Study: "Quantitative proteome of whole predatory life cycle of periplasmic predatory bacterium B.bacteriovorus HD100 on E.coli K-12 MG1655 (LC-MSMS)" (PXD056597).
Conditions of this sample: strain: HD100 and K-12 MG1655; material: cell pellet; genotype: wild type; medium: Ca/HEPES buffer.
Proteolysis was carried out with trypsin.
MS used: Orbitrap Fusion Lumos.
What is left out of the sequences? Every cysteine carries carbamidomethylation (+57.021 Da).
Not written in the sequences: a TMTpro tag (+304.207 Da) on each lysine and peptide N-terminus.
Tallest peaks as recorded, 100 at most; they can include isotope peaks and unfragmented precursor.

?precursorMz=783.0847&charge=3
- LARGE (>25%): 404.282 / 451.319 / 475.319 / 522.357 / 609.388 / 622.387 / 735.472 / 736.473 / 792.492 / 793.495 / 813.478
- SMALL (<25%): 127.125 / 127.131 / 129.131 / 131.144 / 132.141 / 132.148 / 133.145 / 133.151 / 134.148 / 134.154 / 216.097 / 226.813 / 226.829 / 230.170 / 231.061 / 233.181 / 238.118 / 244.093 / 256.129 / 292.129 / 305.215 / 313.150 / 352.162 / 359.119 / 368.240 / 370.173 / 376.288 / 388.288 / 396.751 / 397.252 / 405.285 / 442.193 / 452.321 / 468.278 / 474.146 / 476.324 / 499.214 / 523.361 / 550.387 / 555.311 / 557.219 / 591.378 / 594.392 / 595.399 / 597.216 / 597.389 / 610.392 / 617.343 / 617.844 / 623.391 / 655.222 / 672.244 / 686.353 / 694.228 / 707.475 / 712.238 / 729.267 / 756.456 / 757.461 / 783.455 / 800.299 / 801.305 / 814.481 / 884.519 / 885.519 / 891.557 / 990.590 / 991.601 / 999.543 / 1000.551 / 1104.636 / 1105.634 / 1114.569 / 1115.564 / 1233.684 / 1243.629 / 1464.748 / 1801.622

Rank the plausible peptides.
1) VAFLGPTNEDDAGFSAK (0.99)

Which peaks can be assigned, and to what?
tag reporter	127.125
tag reporter	127.131
tag reporter	129.131
tag reporter	131.144
tag reporter	132.141
tag reporter	132.148
tag reporter	133.145
tag reporter	133.151
tag reporter	134.148
tag reporter	134.154
internal-TN	216.097
internal-DD	231.061
internal-GPT-H2O	238.118
internal-NE	244.093
internal-GPT	256.129
internal-GFS	292.129
intact tag	305.215
internal-PTN	313.150
internal-NED	359.119
internal-GPTN	370.173
a1	376.288
b1	404.282
b1+i	405.285
internal-PTNE	442.193
y1	451.319
y1+i	452.321
internal-NEDD	474.146
b2	475.319
b2+i	476.324
y2	522.357
y2+i	523.361
internal-PTNED	557.219
y3-H2O	591.378
a3	594.392
a3+i	595.399
y3	609.388
y3+i	610.392
b3	622.387
b3+i	623.391
internal-PTNEDD	672.244
a4	707.475
b4	735.472
b4+i	736.473
y4	756.456
y4+i	757.461
b5	792.492
b5+i	793.495
y5	813.478
y5+i	814.481
y6	884.519
y6+i	885.519
b7	990.590
b7+i	991.601
y7	999.543
y7+i	1000.551
b8	1104.636
b8+i	1105.634
y8	1114.569
y8+i	1115.564
b9	1233.684